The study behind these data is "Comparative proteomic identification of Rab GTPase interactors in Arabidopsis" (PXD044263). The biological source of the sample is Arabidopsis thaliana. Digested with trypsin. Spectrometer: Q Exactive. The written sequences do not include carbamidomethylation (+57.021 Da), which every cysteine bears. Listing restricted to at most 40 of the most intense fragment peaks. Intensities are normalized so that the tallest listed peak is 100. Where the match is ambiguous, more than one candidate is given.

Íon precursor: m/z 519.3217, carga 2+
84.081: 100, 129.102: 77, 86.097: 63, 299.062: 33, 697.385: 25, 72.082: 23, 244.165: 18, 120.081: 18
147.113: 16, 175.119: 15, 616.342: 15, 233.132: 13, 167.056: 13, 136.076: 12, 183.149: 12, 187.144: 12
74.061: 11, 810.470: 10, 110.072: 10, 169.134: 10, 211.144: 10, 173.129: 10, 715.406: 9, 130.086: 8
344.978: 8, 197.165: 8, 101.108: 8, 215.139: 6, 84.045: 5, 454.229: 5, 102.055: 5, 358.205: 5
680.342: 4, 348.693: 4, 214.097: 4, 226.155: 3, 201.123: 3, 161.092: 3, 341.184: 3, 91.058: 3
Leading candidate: KVLPLENPK (prob. 0.99)
Modified residues: none | Molecular formula: C48H84N12O13 | Monoisotopic mass: 1036.6281 Da | Precursor error: +0.7 ppm | Intensity explained: 62% | Backbone bonds with an ion: 5 of 8 | Stretches of unproven order: K1-V2, P4-E6
Assigned peaks:
84.081: 100 = K-NH3 immonium, 129.102: 77 = y1-H2O+, 86.097: 63 = L/I immonium, 299.062: 33 = ?, 697.385: 25 = y6+, 72.082: 23 = V immonium, 244.165: 18 = y2+, 120.081: 18 = ?
147.113: 16 = y1+, 175.119: 15 = ?, 616.342: 15 = ?, 233.132: 13 = ?, 167.056: 13 = ?, 136.076: 12 = ?, 183.149: 12 = ?, 187.144: 12 = ?
74.061: 11 = ?, 810.470: 10 = y7+, 110.072: 10 = ?, 169.134: 10 = ?, 211.144: 10 = b2-NH3+, 173.129: 10 = ?, 715.406: 9 = ?, 130.086: 8 = y1-NH3+
344.978: 8 = ?, 197.165: 8 = ?, 101.108: 8 = a1+, 215.139: 6 = ?, 84.045: 5 = E-H2O immonium, 454.229: 5 = internal-PLEN, 102.055: 5 = E immonium, 358.205: 5 = y3+
680.342: 4 = ?, 348.693: 4 = ?, 214.097: 4 = ?, 226.155: 3 = y2-H2O+, 201.123: 3 = ?, 161.092: 3 = ?, 341.184: 3 = y3-NH3+, 91.058: 3 = ?